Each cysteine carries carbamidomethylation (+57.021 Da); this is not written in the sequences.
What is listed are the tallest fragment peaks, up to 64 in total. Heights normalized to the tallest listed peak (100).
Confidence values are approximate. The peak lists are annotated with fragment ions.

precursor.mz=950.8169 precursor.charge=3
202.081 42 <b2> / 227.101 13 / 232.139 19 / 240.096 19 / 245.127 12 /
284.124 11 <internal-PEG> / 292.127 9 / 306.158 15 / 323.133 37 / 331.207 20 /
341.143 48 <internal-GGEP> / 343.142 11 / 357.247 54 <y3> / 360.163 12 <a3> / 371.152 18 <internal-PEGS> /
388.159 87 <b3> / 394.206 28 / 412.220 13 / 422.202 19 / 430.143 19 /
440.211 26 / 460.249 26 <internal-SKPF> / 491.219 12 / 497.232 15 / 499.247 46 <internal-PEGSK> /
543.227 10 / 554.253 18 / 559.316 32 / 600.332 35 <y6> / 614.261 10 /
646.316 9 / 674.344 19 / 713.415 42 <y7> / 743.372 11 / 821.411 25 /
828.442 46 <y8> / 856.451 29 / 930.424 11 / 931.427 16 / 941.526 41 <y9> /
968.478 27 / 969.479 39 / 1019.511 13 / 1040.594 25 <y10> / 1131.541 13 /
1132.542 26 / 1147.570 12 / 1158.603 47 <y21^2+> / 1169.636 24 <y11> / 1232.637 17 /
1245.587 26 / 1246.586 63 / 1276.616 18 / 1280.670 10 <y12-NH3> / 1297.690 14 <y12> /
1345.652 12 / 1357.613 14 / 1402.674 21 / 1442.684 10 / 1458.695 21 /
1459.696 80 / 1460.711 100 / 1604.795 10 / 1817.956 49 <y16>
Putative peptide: SNWFPEGSKPFIYQEVIDLGGEPIK (prob. 0.99)
Molecular formula: C134H196N30O39
Monoisotopic mass: 2849.4276 Da
Mass error: +0.4 ppm
Bond coverage: 12 of 24
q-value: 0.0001
Species: Homo sapiens
Neutral mass: 2849.429 Da
Stretches of unproven order: S1-N2, P5-K9, P10-Y13, G20-E22, P23-K25

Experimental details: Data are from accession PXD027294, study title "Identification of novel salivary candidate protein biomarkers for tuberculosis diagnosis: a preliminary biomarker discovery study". Taxon: Homo sapiens. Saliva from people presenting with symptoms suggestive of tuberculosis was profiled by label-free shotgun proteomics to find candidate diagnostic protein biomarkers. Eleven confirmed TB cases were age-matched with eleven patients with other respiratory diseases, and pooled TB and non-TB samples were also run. The sample: material: saliva. The digestion used trypsin. Instrument = Q Exactive; fragmentation = HCD.